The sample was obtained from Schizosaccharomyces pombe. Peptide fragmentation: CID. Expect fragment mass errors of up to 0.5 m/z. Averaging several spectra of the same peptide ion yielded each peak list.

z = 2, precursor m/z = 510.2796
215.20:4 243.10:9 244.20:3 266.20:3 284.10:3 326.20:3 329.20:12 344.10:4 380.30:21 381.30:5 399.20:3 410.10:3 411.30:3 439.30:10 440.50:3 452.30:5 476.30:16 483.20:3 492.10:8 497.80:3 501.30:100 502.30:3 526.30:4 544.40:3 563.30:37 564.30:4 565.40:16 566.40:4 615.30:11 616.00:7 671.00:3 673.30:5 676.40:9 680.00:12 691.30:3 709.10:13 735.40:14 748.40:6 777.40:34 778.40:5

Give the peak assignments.
y3 +PGR = 329.20, y4 +F = 476.30, y5 +S = 563.30, y6 +I = 676.40, y7 +T = 777.40, b2 +LE = 243.10, b3 +T = 344.10, b5 +IS = 544.40, b6 +F = 691.30, y7-H2O++ = 380.30, b3-H2O = 326.20, b4-H2O = 439.30, b5-H2O = 526.30, b6-H2O = 673.30, precursor-H2O++ = 501.30, y5 isotope = 564.30, y7 isotope = 778.40

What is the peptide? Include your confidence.
- LETISFPGR (firm, 99%)

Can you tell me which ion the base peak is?
Ion: precursor-H2O++. m/z: 501.30. Corresponds to the whole peptide after loss of water.